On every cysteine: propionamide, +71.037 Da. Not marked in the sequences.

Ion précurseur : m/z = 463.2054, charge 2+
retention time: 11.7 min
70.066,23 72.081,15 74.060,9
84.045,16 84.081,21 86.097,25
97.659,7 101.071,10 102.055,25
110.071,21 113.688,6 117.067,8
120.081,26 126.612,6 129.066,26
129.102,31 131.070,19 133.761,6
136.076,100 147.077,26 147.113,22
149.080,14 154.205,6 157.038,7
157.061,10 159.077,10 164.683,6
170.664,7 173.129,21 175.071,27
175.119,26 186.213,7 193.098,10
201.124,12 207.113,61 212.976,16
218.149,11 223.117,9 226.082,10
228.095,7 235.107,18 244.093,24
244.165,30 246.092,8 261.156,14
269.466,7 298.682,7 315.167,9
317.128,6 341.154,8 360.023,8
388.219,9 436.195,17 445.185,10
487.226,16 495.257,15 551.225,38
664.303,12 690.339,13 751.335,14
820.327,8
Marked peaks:
* 175.119 = y1+ +R
* 436.195 = y3+ +M(ox)N
* 551.225 = y4+ +D
* 664.303 = y5+ +L
* 751.335 = y6+ +S
* 175.071 = b2+ +SS
* 487.226 = y4-CH4SO+
* 157.061 = b2-H2O+
* 244.093 = b3-H2O+
* 147.077 = a2+
* 86.097 = L/I immonium
Top hit: SSSLDM(ox)NR - 99%
PTMs: oxidation on M6
Elemental formula: C34H60N12O16S
Backbone bonds with an ion: 5 of 7
Organism: Bos taurus
Order not fixed by the main ion series: M6-N7

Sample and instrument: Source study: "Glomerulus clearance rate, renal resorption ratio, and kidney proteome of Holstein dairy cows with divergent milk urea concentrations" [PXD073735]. The sample was taken from Bos taurus. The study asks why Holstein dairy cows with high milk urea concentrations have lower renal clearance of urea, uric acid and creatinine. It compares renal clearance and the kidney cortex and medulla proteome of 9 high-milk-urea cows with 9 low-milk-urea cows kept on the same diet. Experimental condition: strain: German Holstein; material: kidney cortex and medulla; medium: total mixed ration, 15% crude protein. The peptides come from proteins digested with trypsin. The experiment used Q Exactive HF as its mass spectrometer.